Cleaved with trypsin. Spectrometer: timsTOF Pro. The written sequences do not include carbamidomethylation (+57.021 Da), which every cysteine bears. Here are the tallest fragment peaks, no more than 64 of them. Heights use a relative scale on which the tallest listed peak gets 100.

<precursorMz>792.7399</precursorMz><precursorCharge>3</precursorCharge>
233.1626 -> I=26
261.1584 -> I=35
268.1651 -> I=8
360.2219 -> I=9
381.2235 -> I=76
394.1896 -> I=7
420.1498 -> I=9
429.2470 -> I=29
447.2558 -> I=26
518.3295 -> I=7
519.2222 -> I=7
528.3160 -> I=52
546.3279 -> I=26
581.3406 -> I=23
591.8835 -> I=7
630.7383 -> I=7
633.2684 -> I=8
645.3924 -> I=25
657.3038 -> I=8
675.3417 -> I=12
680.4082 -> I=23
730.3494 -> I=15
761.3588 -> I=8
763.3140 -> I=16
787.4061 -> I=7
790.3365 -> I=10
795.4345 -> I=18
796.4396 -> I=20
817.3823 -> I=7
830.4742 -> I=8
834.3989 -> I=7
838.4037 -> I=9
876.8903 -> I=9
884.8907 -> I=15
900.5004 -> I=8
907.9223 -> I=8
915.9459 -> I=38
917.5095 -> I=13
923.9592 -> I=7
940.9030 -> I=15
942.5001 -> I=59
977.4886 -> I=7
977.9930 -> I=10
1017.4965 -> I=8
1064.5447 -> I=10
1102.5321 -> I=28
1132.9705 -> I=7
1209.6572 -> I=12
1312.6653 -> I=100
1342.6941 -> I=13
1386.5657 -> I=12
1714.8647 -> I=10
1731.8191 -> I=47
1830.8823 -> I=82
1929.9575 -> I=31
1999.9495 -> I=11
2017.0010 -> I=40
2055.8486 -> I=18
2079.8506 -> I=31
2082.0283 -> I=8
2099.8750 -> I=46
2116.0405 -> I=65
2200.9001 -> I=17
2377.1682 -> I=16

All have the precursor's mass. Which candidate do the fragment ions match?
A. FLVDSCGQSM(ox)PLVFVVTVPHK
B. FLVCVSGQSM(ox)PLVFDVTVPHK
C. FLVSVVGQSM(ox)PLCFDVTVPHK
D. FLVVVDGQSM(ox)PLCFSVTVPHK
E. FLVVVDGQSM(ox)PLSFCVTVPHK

C - FLVSVVGQSM(ox)PLCFDVTVPHK. Compare the matched b and y ions: 7 for A, 9 for B, 22 for C, 7 for D and 7 for E.

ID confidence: 99%
Fragment annotation:
- 1312.6653: y11
- 1830.8823: y16
- 381.2235: y3
- 2116.0405: y19
- 942.5001: y8
- 528.3160: b5-H2O
- 1731.8191: y15
- 2017.0010: y18
- 915.9459: y16++
- 261.1584: b2
- 1929.9575: y17
- 429.2470: b4-H2O
- 1102.5321: y9
- 233.1626: a2
- 447.2558: b4
- 546.3279: b5
- 645.3924: b6
- 680.4082: y6
- 581.3406: y5
- 795.4345: y7
- 730.3494: y12++
- 917.5095: b9
- 1999.9495: y18-NH3
- 1064.5447: b10
- 360.2219: b3
- 830.4742: b8
- 633.2684: internal-PLCFD
- 518.3295: a5